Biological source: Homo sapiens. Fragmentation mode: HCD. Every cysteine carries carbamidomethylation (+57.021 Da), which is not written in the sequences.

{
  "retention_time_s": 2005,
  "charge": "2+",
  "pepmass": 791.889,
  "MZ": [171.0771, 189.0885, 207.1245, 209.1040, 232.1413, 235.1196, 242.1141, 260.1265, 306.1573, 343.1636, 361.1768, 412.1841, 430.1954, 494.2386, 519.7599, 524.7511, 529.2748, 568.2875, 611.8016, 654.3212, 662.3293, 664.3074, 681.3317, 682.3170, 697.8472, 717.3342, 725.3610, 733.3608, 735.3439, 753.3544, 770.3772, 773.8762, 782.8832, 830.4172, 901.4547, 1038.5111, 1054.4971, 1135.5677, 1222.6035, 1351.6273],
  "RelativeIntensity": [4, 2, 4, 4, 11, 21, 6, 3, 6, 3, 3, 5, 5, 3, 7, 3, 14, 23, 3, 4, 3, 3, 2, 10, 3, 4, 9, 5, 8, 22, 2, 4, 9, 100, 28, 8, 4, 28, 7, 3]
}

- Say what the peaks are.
  171.0771 b2-H2O | 189.0885 b2 | 207.1245 internal PH-CO | 209.1040 internal HA | 232.1413 y2 | 235.1196 internal PH | 242.1141 b3-H2O | 260.1265 b3 | 306.1573 internal PHA | 343.1636 b4-H2O | 361.1768 b4 | 430.1954 b5-H2O | 519.7599 y10^2 | 529.2748 y5 | 568.2875 y11^2 | 611.8016 b13^2 | 654.3212 a7 | 662.3293 y13^2 | 664.3074 b7-H2O | 682.3170 b7 | 697.8472 y14^2 | 725.3610 a8 | 733.3608 y7 | 735.3439 b8-H2O | 753.3544 b8 | 782.8832 parent-H2O^2 | 830.4172 y8 | 901.4547 y9 | 1038.5111 y10 | 1054.4971 b11 | 1135.5677 y11 | 1351.6273 b14

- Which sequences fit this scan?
  TSATSPHAPGFPAEGR
Estimated confidence: high, 99%

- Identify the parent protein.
  tRNA:m(4)X modification enzyme TRM13 homolog (TRMT13, Q9NUP7), residues 3 to 18.